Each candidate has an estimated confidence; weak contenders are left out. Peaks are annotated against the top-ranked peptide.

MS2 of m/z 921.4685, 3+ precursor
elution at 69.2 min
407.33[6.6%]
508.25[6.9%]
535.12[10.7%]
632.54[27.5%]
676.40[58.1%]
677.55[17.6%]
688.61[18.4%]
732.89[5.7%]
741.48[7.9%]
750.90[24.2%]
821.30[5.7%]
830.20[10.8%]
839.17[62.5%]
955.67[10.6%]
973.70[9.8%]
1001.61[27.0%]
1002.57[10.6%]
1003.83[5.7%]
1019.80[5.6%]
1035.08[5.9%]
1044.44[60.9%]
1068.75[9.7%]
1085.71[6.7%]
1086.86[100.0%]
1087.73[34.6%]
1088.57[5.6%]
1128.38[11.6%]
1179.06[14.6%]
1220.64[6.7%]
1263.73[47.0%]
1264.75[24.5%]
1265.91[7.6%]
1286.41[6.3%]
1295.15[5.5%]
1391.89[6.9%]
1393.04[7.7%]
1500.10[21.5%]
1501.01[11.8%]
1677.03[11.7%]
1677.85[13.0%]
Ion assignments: y3 at 407.33, y4 at 508.25, y11(2+) at 632.54, y6 at 676.40, y6 13C at 677.55, b4 at 688.61, b13-18(2+) at 741.48, y16-18(2+) at 830.20, y16(2+) at 839.17, b7-18 at 955.67, b7 at 973.70, y9-18 at 1001.61, y9-18 13C at 1002.57, y9 at 1019.80, b18-18(2+) at 1035.08, b18(2+) at 1044.44, b8-18 at 1068.75, b8 at 1086.86, b8 13C at 1087.73, b20(2+) at 1128.38, b21(2+) at 1179.06, y11 at 1263.73, y11 13C at 1264.75, y13 at 1391.89, b13 at 1500.10, b13 13C at 1501.01, y16 at 1677.03, y16 13C at 1677.85
Interpretation: (tmt)-VPFDPSTIPTSGAPFEDVPATTMR [highly likely, 90%]
Molecular formula: C121[13C]4H193N28[15N]O39S; Theoretical neutral mass: 2761.3836 Da; Precursor mass error: +0.0 ppm; Bonds covered: 9 of 23; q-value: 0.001; From protein: Dihydrolipoamide acetyltransferase component of pyruvate dehydrogenase complex (PECAL_1P25950, A0A8J2SEJ5); Protein's organism: Pelagomonas calceolata; Neutral mass: 2761.384 Da; Residues whose order the peaks leave open: V1-D4, P5-T7, P9-S11, G12-A13, P14-F15, E16-V18, P19-A20, T22-R24

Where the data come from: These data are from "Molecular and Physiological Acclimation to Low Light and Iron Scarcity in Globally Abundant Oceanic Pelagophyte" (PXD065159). Source organism: Pelagomonas calceolata. Cell pellets lysed, proteins reduced, alkylated, trypsin digested, C18 desalted, TMT10plex labelled with pooled reference channels, five sets fractionated by high-pH C18 and analysed on an LTQ Orbitrap Velos. Conditions of this sample: strain: CCMP1756; material: cells; medium: Aquil synthetic seawater; mixed conditions: iron replete, deplete and resupply at high and low light, day and night, plus pooled reference; fraction: 10. Proteolysis was carried out with trypsin. The instrument in this experiment was LTQ Orbitrap Velos; ions were fragmented by CID. Fragment masses are of low resolution, good to about 0.5 m/z.